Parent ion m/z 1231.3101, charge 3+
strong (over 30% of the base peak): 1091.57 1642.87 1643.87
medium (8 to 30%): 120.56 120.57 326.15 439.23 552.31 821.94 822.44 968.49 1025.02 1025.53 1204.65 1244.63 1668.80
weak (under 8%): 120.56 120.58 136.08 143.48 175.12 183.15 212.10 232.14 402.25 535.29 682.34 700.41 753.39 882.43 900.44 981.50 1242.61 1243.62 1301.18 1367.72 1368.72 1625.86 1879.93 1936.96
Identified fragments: 1091.57 -> y10 | 1643.87 -> y15 M+1 | 1642.87 -> y15 | 1204.65 -> y11 | 822.44 -> y15 2+ M+1 | 439.23 -> internal-IPNN | 1025.53 -> b20 2+ M+1 | 821.94 -> y15 2+ | 1668.80 -> b16 | 552.31 -> internal-PNNLL | 326.15 -> internal-PNN | 968.49 -> b19 2+ | 1025.02 -> b20 2+ | 1625.86 -> y15-NH3 | 136.08 -> Y immonium | 900.44 -> b8 | 1368.72 -> b13 M+1 | 882.43 -> b8-H2O | 700.41 -> y7 | 402.25 -> y4 | 175.12 -> y1 | 232.14 -> y2 | 1367.72 -> b13 | 212.10 -> internal-NP
Candidate: YFNPIGAHPSGLIGEDPLGIPNNLLPYMAQVAVGR as its M+1 isotope (0.80)
Measured neutral mass: 3690.908 Da (M+1 peak)

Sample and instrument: Proteins were subjected to digestion with trypsin. Source instrument: Orbitrap Ascend.